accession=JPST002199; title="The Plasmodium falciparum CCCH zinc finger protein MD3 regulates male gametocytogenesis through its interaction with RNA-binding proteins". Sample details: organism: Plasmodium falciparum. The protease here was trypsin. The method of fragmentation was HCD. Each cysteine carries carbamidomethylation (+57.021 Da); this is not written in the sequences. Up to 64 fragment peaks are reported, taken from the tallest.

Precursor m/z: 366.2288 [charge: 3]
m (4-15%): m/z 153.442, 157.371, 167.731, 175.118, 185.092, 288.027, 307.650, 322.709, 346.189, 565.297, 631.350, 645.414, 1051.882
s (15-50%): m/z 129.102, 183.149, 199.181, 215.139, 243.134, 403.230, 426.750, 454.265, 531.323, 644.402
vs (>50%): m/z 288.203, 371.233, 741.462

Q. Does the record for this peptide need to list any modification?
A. No, nothing to report.

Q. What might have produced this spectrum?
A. {"ILEPLKDLR": "98%"}

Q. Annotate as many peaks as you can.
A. {"y1": 175.118, "a2": 199.181, "internal-LE-CO": 215.139, "internal-LE": 243.134, "y2": 288.203, "y5^2+": 322.709, "y6^2+": 371.233, "y3": 403.230, "y7-H2O^2+": 426.750, "internal-PLKD": 454.265, "y4": 531.323, "y5": 644.402, "y6": 741.462}

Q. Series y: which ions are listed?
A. y1, y2, y3, y4, y5 and y6.

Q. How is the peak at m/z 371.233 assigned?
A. m/z 371.233 represents y6^2+, namely the last 6 residues (PLKDLR), charge 2+.